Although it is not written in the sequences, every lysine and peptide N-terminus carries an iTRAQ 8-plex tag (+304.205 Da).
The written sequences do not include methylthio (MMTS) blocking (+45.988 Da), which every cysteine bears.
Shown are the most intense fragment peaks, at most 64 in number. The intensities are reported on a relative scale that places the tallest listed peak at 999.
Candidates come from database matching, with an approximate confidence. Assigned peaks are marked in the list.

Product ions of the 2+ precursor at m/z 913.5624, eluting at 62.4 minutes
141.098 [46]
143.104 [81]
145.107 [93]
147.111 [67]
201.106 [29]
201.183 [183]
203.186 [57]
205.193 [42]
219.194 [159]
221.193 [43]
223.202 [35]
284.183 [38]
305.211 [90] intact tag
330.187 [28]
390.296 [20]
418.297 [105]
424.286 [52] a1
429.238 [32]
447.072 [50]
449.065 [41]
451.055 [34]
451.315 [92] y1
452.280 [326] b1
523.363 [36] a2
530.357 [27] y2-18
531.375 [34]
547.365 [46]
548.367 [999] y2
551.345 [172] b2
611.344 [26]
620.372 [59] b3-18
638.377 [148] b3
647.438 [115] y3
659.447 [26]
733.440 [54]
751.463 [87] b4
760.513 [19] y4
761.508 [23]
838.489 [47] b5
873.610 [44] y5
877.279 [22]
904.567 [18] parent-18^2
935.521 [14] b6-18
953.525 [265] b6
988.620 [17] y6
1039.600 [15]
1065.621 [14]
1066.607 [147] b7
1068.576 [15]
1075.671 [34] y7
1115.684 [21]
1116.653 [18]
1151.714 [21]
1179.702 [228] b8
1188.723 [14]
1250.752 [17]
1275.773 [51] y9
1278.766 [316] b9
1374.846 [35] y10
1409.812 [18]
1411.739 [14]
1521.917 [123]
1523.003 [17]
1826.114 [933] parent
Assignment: FVSISDLLVPK
Chance of being right: 99%
Modifications: only the fixed ones
Elemental formula: C72[13C]14H144N18[15N]2O22
Calculated monoisotopic mass: 1825.1174 Da
Mass error: -3.9 ppm
Share of listed intensity explained: 72%
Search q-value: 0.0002

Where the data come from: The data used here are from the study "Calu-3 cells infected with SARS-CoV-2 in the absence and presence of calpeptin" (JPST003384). This sample is of Homo sapiens origin. Conditions of this sample: strain: Calu-3; material: cells. The enzyme used for digestion was trypsin. Instrument for these spectra: TripleTOF 5600.